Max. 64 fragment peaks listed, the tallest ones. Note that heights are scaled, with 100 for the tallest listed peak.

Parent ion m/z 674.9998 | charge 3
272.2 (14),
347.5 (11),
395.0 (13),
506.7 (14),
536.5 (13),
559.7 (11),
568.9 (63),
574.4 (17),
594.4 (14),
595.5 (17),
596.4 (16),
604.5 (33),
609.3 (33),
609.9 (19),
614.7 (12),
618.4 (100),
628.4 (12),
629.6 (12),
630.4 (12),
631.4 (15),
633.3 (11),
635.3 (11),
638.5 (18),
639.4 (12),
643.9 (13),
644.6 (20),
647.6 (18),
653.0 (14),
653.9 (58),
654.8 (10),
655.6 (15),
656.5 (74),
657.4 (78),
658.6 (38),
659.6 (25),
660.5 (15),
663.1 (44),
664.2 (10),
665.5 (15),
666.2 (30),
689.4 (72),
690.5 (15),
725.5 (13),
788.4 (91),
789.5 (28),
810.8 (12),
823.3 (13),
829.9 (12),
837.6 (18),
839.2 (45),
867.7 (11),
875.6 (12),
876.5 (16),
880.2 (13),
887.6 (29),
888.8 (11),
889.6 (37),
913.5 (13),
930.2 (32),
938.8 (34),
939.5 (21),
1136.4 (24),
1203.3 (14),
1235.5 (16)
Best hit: FVDHIFDDM[Oxidation]VVDQVTVK - very high
Chemical formula: C91H139N21O29S
Calculated monoisotopic mass: 2021.9768 Da
Precursor mass error: +0.4 ppm
Order not shown by the fragments: F1-M9, Q13-V14, V16-K17
Explained peaks:
y(7)++ 395.0
b(9)++ 568.9
y(5) 574.4
b(5)-H2O 594.4
b(10)-H2O++ 609.3
b(10)++ 618.4
y(6) 689.4
y(6) isotope 690.5
b(12)++ 725.5
y(7) 788.4
b(14)-H2O++ 829.9
b(14)++ 839.2
y(8) 887.6
b(15)++ 889.6
y(16)++ or b(16)++ 938.8
b(9) 1136.4
b(10) 1235.5

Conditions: The sample comes from Magallana gigas. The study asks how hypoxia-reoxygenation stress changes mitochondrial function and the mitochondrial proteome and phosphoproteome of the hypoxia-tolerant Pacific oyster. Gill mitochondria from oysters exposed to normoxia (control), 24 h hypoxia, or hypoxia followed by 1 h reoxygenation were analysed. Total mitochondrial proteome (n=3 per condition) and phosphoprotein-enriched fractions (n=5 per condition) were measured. Recorded for this sample: material: gill mitochondria. Digestion was done with trypsin. Fragmented by CID. Fragments were measured at unit resolution, so match them within 0.5 m/z.